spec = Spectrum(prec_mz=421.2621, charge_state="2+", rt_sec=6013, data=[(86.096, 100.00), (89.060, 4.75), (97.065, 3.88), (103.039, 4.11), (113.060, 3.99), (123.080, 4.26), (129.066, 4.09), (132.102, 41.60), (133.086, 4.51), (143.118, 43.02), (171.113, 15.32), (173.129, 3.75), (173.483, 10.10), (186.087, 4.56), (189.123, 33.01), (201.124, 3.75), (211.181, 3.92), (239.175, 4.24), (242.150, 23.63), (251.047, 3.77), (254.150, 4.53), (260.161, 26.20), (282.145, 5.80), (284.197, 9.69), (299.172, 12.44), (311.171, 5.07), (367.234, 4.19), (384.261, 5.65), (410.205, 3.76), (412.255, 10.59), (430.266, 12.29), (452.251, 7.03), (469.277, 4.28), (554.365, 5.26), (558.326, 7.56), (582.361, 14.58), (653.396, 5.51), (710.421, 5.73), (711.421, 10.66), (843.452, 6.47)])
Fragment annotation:
132.102 → y1
189.123 → y2
260.161 → y3
430.266 → y5
558.326 → y6
171.113 → b2
284.197 → b3
412.255 → b4
469.277 → b5
582.361 → b6
653.396 → b7
710.421 → b8
242.150 → y3-H2O
452.251 → b5-NH3
143.118 → a2
384.261 → a4
554.365 → a6
129.066 → internal AG
186.087 → internal QG
299.172 → internal LQG
86.096 → immonium L/I
Sequences that fit:
* GLLQGIAGL - 99%
Modified residues: none | Molecular formula: C38H68N10O11 | Intensity explained: 80% | Source protein: LHFPL tetraspan subfamily member 2 protein (LHFPL2, Q6ZUX7) | Observed mass: 840.510 Da

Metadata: The sample under study is from Homo sapiens. The sample: run type: fraction series; strain: SK-N-MC expressing HLA-A*02:01; material: cells; health: Ewing sarcoma; treatment: untreated; extract: HLA class I peptides (bb7.2 immunoprecipitation); fraction: 6. Digestion: none; peptides measured without protease treatment. Instrument for these spectra: Orbitrap Fusion.